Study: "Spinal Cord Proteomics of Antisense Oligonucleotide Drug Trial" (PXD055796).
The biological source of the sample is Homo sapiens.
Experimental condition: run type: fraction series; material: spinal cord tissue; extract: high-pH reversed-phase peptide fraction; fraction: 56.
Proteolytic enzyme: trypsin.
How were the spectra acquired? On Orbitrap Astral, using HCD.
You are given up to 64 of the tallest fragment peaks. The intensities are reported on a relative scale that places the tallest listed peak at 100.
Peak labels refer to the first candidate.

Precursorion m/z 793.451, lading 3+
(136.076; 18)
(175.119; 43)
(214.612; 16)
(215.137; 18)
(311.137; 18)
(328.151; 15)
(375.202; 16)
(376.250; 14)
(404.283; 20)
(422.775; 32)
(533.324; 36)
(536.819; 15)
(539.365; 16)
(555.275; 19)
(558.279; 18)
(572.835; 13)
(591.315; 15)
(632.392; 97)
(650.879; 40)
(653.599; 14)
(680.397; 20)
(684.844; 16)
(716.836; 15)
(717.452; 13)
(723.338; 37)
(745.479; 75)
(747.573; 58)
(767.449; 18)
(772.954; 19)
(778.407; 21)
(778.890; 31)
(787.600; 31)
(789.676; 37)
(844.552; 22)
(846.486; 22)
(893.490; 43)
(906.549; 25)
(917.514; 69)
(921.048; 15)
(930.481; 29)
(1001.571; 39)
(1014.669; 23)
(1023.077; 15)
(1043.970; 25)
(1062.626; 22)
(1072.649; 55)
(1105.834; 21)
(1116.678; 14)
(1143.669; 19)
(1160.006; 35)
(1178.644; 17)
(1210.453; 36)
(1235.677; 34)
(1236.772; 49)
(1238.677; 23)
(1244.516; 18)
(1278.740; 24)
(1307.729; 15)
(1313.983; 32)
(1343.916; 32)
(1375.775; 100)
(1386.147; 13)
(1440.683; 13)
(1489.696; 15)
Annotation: 175.119 [y1 +R], 1001.571 [y9], 536.819 [y10++ +A], 1235.677 [y11 +Y], 533.324 [b2 +[TMTpro]-LD], 632.392 [b3 +V], 745.479 [b4 +L], 844.552 [b5 +V], 1072.649 [b7 +NN], 1143.669 [b8 +A], 136.076 [Imm-Y]
Likeliest peptide: [TMTpro]-LDVLVNNAYAGVQTILNTR (0.99)
Chemical formula: C99[13C]7H177N27[15N]2O32
Explained intensity: 25%
Cleavages seen: 9 of 18
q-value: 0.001
Order not fixed by the main ion series: L1-D2, G11-T18